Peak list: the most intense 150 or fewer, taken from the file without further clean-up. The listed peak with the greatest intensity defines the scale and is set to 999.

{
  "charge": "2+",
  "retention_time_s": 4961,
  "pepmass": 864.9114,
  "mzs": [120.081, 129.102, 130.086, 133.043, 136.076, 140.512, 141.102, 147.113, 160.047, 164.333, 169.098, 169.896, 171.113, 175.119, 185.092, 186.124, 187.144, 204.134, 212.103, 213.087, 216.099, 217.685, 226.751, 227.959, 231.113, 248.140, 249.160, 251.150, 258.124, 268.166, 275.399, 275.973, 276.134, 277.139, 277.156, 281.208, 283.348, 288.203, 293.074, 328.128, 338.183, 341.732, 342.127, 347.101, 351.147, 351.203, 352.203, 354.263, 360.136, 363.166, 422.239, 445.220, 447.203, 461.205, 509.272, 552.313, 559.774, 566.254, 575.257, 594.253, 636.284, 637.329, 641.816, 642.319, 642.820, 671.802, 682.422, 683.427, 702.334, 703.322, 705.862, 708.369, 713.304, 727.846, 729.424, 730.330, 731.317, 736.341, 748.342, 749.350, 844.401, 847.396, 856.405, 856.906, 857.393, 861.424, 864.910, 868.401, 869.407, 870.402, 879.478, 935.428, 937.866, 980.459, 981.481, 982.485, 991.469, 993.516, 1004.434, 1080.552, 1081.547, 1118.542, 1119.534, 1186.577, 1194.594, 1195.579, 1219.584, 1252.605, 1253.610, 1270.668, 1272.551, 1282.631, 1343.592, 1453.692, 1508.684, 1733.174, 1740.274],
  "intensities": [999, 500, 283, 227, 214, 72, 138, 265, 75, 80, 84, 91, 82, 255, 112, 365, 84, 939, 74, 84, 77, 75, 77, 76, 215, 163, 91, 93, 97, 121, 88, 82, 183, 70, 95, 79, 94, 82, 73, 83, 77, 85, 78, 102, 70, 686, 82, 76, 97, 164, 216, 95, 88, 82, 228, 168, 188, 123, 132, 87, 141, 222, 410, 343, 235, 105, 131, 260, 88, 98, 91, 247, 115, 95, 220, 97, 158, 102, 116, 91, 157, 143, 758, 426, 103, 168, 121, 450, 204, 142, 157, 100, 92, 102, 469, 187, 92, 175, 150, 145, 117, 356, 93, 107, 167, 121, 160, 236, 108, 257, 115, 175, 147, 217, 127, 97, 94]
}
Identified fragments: 147.113 is y1, 204.134 is y2, 351.203 is y3, 422.239 is y4, 509.272 is y5, 637.329 is y7, 708.369 is y8, 868.401 is y9, 981.481 is y10, 1118.542 is y11, 559.774 is y11++, 1219.584 is y12, 1453.692 is y14, 276.134 is b2, 363.166 is b3, 748.342 is b6, 861.424 is b7, 575.257 is b10++, 129.102 is y1-H2O, 130.086 is y1-NH3, 186.124 is y2-H2O, 258.124 is b2-H2O, 594.253 is b5-NH3, 730.330 is b6-H2O, 731.317 is b6-NH3, 844.401 is b7-NH3, 1004.434 is b8-NH3, 566.254 is b10-H2O++, 248.140 is a2, 856.405 is parent-NH3++, 864.910 is parent++, 216.099 is GAS internal, 251.150 is HI internal, 360.136 is C[Carbamidomethyl]AGA internal, 120.081 is Imm-F, 133.043 is Imm-C(cam), 277.139 is b2 isotope, 352.203 is y3 isotope, 749.350 is b6 isotope, 856.906 is parent-NH3++ isotope, 869.407 is y9 isotope, 982.485 is y10 isotope
Rank 1: QFSFTHIC[Carbamidomethyl]AGASAFGK
Posterior probability: 99%
Mods: carbamidomethylation on C8; Chemical formula: C78H113N21O22S; Mass error: -0.4 ppm; Matched intensity: 54%; Cleavages seen: 14 of 15; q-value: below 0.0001; Organism: Dicentrarchus labrax; Stretches of unproven order: Q1-F2

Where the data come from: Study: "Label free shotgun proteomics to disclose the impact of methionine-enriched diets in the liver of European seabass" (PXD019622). Species of origin: Dicentrarchus labrax. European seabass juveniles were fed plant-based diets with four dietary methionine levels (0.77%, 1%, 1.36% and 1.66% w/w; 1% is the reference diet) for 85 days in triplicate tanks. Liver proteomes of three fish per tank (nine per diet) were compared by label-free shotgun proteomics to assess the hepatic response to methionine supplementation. Conditions of this sample: material: liver; time: 85 days of feeding. Enzymatic digestion was performed using trypsin. Mass spectrometer used: Q Exactive.